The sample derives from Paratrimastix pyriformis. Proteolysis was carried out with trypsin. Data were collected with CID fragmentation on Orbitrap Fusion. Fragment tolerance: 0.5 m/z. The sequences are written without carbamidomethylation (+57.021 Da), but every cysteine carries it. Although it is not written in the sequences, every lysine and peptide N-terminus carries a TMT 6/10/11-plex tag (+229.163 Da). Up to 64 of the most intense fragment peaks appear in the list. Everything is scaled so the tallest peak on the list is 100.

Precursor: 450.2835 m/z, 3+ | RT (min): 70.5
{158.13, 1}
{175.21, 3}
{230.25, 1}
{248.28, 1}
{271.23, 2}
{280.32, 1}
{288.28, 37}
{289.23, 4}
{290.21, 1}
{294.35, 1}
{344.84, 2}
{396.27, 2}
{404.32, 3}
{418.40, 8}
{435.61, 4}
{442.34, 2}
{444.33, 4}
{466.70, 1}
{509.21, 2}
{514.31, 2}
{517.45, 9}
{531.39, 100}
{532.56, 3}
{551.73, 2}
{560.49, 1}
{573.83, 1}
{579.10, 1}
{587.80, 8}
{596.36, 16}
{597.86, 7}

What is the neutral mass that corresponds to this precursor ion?
1347.829 Da [(m/z − 1.00728) × 3].

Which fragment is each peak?
y1 +R at 175.21; y2 +L at 288.28; y4 +PE at 514.31; b3(2+) +KTF at 418.40; b5(2+) +PE at 531.39

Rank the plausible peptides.
KTFPELR (very high)

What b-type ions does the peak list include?
b3 and b5.

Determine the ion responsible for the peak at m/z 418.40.
m/z 418.40 is b3(2+): the first 3 residues (KTF), charge 2+.